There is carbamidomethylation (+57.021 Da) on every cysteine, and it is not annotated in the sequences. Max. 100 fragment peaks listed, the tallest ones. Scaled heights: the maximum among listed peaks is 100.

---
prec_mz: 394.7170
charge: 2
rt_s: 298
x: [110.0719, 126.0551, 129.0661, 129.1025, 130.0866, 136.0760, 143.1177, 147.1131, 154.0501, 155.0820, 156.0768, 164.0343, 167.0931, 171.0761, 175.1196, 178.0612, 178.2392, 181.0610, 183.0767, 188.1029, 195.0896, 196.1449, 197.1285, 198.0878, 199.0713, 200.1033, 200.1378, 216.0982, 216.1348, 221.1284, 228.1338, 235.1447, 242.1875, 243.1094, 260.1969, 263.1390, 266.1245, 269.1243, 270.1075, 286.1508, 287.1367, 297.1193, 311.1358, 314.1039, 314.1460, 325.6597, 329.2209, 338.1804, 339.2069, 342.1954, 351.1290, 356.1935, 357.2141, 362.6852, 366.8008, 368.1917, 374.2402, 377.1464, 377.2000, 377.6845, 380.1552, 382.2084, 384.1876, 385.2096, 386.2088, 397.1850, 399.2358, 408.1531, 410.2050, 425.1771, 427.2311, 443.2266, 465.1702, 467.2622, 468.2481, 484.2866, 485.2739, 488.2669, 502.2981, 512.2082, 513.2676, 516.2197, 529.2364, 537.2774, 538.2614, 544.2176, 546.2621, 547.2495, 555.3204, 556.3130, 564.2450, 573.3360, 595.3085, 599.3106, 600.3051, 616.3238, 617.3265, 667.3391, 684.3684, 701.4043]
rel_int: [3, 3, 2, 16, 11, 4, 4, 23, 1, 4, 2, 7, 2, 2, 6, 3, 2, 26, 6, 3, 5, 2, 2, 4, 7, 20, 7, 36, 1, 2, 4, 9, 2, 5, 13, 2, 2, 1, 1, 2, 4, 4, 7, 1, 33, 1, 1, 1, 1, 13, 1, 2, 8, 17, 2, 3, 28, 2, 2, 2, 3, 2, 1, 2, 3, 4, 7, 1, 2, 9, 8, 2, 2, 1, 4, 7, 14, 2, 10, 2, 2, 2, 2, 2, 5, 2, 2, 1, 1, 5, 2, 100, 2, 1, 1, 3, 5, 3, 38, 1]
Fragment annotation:
m/z 147.1131: y1 +K
m/z 260.1969: y2 +L
m/z 374.2402: y3 +N
m/z 502.2981: y4 +Q
m/z 573.3360: y5 +A
m/z 216.0982: b2 +SQ
m/z 287.1367: b3 +A
m/z 529.2364: b5 +QN
m/z 129.1025: y1-18
m/z 130.0866: y1-17
m/z 242.1875: y2-18
m/z 357.2141: y3-17
m/z 484.2866: y4-18
m/z 485.2739: y4-17
m/z 556.3130: y5-17
m/z 684.3684: y6-17
m/z 198.0878: b2-18
m/z 199.0713: b2-17
m/z 269.1243: b3-18
m/z 270.1075: b3-17
m/z 397.1850: b4-18
m/z 512.2082: b5-17
m/z 188.1029: a2
m/z 200.1033: int. QA
m/z 200.1378: int. NL-28
m/z 228.1338: int. NL
m/z 243.1094: int. QN
m/z 314.1460: int. AQN
m/z 356.1935: int. QNL
m/z 427.2311: int. AQNL
Proposed sequence: SQAQNLK
ID confidence: 99%
Lower-ranked matches: none close
Modifications: none; Molecular formula: C32H57N11O12; Precursor mass error: +0.8 ppm; Termini: one end was not made by the enzyme; Residues the ladder does not order: S1-Q2

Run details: The sample originates from Moorella thermoacetica ATCC 39073. Sample conditions: strain: ATCC 39073. Enzyme: trypsin. Precursors were fragmented using HCD; instrument: Orbitrap Fusion Lumos.